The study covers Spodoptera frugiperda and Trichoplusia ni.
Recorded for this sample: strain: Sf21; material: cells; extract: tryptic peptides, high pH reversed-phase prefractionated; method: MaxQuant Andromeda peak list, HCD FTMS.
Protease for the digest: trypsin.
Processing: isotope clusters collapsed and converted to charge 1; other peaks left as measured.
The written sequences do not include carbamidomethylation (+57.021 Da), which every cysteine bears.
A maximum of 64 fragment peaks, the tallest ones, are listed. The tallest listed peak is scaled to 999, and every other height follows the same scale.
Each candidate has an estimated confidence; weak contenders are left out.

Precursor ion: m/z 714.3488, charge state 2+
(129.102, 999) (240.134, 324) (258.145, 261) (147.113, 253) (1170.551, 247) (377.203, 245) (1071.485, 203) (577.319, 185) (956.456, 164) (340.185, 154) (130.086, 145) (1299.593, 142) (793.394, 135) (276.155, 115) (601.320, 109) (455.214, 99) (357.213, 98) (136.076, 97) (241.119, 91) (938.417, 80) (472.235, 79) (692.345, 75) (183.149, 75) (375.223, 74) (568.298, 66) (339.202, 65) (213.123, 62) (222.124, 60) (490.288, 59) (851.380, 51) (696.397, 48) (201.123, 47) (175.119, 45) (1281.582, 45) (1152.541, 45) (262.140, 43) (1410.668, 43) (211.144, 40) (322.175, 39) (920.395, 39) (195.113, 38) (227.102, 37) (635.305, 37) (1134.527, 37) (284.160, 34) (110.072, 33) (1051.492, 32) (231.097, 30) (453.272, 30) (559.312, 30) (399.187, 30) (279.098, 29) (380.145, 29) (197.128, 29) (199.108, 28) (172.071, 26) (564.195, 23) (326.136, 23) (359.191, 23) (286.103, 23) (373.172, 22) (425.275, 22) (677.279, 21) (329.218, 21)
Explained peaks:
* 147.113 = y1 +K
* 276.155 = y2 +E
* 377.203 = y3 +T
* 490.288 = y4 +L
* 577.319 = y5 +S
* 692.345 = y6 +D
* 793.394 = y7 +T
* 956.456 = y8 +Y
* 1071.485 = y9 +D
* 1170.551 = y10 +V
* 1299.593 = y11 +E
* 258.145 = b2 +KE
* 357.213 = b3 +V
* 472.235 = b4 +D
* 635.305 = b5 +Y
* 851.380 = b7 +TD
* 938.417 = b8 +S
* 1051.492 = b9 +L
* 1152.541 = b10 +T
* 1281.582 = b11 +E
* 129.102 = y1-H2O
* 130.086 = y1-NH3
* 359.191 = y3-H2O
* 559.312 = y5-H2O
* 240.134 = b2-H2O
* 241.119 = b2-NH3
* 339.202 = b3-H2O
* 340.185 = b3-NH3
* 455.214 = b4-NH3
* 920.395 = b8-H2O
* 1134.527 = b10-H2O
* 329.218 = a3
* 201.123 = internal SL
* 231.097 = internal TE
* 279.098 = internal DY
* 380.145 = internal DYT
* 136.076 = Imm-Y
First choice: KEVDYTDSLTEK [secure, 99%]
Elemental formula: C61H98N14O25 | Precursor error: +0.2 ppm | Share of listed intensity explained: 81% | Backbone bonds with an ion: 11 of 11 | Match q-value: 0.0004